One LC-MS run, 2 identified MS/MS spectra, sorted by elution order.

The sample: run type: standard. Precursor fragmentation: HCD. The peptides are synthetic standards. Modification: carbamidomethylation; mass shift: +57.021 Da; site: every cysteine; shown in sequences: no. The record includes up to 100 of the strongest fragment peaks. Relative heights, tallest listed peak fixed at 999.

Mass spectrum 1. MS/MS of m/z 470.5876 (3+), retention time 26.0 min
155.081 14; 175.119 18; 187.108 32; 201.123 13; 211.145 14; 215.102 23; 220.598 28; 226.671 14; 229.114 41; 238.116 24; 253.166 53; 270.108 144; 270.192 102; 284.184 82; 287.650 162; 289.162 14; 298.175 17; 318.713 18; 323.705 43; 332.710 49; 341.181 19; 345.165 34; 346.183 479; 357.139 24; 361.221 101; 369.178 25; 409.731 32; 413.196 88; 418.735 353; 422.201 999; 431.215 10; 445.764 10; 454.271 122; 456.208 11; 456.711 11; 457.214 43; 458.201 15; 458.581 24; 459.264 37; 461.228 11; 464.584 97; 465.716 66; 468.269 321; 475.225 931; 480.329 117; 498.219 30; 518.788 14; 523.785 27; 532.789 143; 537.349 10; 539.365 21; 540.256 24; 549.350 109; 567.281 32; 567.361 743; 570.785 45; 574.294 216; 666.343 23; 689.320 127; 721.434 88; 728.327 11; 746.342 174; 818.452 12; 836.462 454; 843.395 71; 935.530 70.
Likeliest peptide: LRPLSPGDVEGNR
Probability correct: 99%
Modified residues: none; Share of listed intensity explained: 95%
Explained peaks:
ion	m/z
y1	175.119
y2	289.162
y3	346.183
y4	475.225
y4²⁺	238.116
y5	574.294
y5²⁺	287.650
y6	689.320
y6²⁺	345.165
y7	746.342
y8	843.395
y8²⁺	422.201
y9²⁺	465.716
y11²⁺	570.785
b2	270.192
b4	480.329
b5	567.361
b5²⁺	284.184
b6²⁺	332.710
b7	721.434
b7²⁺	361.221
b8	836.462
b8²⁺	418.735
b9	935.530
b9²⁺	468.269
b10²⁺	532.789
y4-H2O	457.214
y4-NH3	458.201
y4-H2O²⁺	229.114
y7-H2O	728.327
y8-H2O²⁺	413.196
y9-H2O²⁺	456.711
b2-NH3	253.166
b5-H2O	549.350
b6-H2O²⁺	323.705
b8-H2O	818.452
b8-H2O²⁺	409.731
b9-H2O²⁺	459.264
b10-H2O²⁺	523.785
a5	539.365
p-H2O³⁺	464.584
internal PG	155.081
internal DV-CO	187.108
internal LS	201.123
internal PL	211.145
internal DV	215.102
internal PGD	270.108
internal PLS	298.175
internal SPGD	357.139
internal PGDV	369.178
internal PGDVE	498.219
internal PLSPGD	567.281

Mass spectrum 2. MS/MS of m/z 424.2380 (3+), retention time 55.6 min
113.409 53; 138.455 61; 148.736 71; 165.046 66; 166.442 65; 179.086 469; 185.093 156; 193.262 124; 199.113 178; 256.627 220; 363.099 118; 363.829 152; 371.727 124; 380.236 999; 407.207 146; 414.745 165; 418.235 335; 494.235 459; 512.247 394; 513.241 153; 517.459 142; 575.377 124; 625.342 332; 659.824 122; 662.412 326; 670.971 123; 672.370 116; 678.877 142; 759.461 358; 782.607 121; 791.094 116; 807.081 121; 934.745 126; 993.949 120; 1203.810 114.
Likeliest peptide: HSSISPSTLTLK
Probability correct: 90%
Modified residues: none; Share of listed intensity explained: 53%
Explained peaks:
ion	m/z
y5	575.377
y6	662.412
y7	759.461
y7²⁺	380.236
b5	512.247
b5²⁺	256.627
y8-H2O²⁺	414.745
b4-H2O	407.207
b5-H2O	494.235
p-H2O³⁺	418.235
internal SP	185.093